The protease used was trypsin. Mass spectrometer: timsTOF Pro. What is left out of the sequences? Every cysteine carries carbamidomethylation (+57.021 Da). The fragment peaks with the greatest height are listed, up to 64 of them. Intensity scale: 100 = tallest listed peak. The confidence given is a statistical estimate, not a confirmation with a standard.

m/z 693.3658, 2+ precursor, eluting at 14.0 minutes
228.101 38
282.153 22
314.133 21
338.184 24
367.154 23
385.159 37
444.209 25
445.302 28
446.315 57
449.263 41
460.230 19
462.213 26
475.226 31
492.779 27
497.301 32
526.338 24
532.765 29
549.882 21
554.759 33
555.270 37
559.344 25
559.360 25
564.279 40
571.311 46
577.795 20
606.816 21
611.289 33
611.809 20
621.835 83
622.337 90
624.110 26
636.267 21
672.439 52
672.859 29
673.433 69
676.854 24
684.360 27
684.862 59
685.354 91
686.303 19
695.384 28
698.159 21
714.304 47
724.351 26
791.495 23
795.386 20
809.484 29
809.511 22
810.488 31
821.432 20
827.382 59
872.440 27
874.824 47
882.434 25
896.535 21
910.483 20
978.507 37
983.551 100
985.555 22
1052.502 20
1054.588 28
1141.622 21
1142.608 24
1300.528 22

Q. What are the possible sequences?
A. [Acetyl]-TTSASSHLNKGIK (99%)

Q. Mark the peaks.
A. {"b(3)-H2O": 314.133, "y(4)": 445.302, "b(9)-H2O 2+": 462.213, "b(11)-H2O 2+": 554.759, "b(11)-NH3 2+": 555.270, "y(5)": 559.360, "y(11) 2+": 571.311, "b(12)-NH3 2+": 611.809, "y(12) 2+": 621.835, "y(12) 2+ 13C": 622.337, "y(6)": 672.439, "prec-H2O 2+": 684.360, "prec-NH3 2+": 684.862, "a(7)": 686.303, "b(7)": 714.304, "y(7)": 809.511, "b(8)": 827.382, "y(8)": 896.535, "y(9)": 983.551, "b(10)-NH3": 1052.502, "y(10)": 1054.588, "y(11)": 1141.622}

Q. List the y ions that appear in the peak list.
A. y4, y5, y6, y7, y8, y9, y10, y11 and y12.

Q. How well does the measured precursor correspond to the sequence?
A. By calculation the m/z is 693.3728, which means an error of -10.1 ppm.

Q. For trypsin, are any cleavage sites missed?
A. 1, C-terminal to K10.